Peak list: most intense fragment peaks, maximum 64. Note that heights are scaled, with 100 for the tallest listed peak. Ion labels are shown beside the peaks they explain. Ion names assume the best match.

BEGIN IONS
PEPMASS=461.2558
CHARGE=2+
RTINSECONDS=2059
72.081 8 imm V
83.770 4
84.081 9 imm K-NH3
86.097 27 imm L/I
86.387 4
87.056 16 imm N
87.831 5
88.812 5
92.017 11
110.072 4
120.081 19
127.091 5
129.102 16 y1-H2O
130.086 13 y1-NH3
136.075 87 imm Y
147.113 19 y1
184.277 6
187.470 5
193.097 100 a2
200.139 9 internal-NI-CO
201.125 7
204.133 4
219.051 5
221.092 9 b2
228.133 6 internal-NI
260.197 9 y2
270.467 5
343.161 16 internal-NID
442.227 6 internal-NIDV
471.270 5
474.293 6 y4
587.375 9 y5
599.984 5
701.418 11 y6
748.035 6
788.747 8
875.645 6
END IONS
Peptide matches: {"GYNIDVIK": "confident"}
Modifications: none
Monoisotopic mass: 920.4967 Da
Error: +0.3 ppm
Share of listed intensity explained: 76%
Backbone bonds with an ion: 5 of 7
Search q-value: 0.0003
Stretches of unproven order: G1-Y2, D5-V6

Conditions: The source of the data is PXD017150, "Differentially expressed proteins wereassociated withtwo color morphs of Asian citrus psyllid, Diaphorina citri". The sample was obtained from Diaphorina citri. The enzyme used for digestion was trypsin. Which instrument? Q Exactive.